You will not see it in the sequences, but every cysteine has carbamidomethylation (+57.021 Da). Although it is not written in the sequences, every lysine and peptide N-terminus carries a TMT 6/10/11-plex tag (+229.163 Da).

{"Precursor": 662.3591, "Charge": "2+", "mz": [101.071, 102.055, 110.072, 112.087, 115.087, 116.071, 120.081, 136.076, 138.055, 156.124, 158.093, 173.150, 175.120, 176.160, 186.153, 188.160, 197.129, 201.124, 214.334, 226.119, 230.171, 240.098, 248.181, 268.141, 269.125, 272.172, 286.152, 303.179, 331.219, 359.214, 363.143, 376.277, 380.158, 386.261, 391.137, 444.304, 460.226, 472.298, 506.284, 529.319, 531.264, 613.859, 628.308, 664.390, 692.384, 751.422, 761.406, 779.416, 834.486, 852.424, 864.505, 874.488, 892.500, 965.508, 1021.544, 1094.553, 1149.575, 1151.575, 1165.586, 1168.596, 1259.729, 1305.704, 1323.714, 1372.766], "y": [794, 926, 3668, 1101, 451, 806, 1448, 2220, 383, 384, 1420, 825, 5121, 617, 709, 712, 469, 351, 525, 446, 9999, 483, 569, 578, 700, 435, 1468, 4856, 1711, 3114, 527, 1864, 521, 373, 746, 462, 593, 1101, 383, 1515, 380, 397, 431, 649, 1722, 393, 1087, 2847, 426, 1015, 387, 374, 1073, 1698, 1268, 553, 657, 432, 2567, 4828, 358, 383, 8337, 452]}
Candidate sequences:
1. ELGYSLEQR [0.99]
Modifications: only the fixed ones
Elemental formula: C55[13C]4H95N14[15N]O19
Calculated mass: 1322.7033 Da
Intensity explained: 64%
Bonds covered: 8 of 8
Observed mass: 1322.704 Da
Residues the ladder does not order: none
Annotated peaks:
175.120,y1
303.179,y2
852.424,y7
965.508,y8
359.214,b1
472.298,b2
529.319,b3
692.384,b4
779.416,b5
892.500,b6
1021.544,b7
158.093,y1-17
286.152,y2-17
761.406,b5-18
874.488,b6-18
331.219,a1
444.304,a2
664.390,a4
751.422,a5
864.505,a6
1323.714,parent
101.071,imm(Q)
102.055,imm(E)
112.087,imm(R-17)
136.076,imm(Y)
230.171,intact tag

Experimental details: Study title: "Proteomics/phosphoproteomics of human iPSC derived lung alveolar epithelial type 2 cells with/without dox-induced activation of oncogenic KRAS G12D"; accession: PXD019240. Species: Homo sapiens. Conditions of this sample: strain: iPSC line with NKX2-1 GFP and SFTPC tdTomato reporters; material: iPSC-derived alveolar epithelial type 2 cells; genotype: doxycycline-inducible KRAS G12D in AAVS1; extract: whole proteome; tmt mix: doxycycline vs vehicle. Protein cleavage by trypsin. Tandem mass spectra were obtained on Q Exactive HF-X. Multiply charged fragments may be listed at their singly charged m/z, since the data were charge-deconvoluted.